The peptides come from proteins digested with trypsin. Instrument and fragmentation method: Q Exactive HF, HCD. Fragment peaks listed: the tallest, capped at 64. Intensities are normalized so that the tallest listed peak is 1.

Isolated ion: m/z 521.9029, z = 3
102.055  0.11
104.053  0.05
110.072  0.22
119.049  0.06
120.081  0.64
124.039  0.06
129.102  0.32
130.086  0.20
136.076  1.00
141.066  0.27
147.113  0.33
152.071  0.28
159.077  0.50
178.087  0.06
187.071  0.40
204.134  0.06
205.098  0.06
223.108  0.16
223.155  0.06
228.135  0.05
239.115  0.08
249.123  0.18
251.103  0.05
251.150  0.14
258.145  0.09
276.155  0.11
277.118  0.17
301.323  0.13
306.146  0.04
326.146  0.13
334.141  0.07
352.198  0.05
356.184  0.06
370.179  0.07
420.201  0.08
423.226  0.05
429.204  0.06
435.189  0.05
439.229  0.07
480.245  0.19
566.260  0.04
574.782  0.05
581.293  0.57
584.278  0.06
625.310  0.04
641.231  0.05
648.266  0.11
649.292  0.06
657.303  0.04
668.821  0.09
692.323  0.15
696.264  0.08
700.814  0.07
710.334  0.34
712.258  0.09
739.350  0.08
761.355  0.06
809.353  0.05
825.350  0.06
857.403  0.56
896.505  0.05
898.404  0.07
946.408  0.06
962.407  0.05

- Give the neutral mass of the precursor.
  1562.687 Da, which is the difference m/z − 1.00728 multiplied by 3.

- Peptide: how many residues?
  13 amino acid residues.

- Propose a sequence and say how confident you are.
  YSTHLHLAEDCM[Oxidation]K
Conf.: 99%

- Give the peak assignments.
  102.055: imm. E | 104.053: imm. M | 110.072: imm. H | 129.102: y1-H2O | 130.086: y1-NH3 | 136.076: imm. Y | 147.113: y1 | 223.108: a2 | 251.103: b2 | 277.118: y2-NH3 | 326.146: int. STH | 334.141: b3-H2O | 352.198: int. THL | 370.179: b6(2+) | 439.229: int. STHL | 584.278: b10(2+) | 641.231: y5 | 648.266: y6-CH4SO | 657.303: y11(2+) | 668.821: y12-CH4SO(2+) | 700.814: y12(2+) | 712.258: y6 | 739.350: b6 | 825.350: y7 | 898.404: y8-CH4SO | 962.407: y8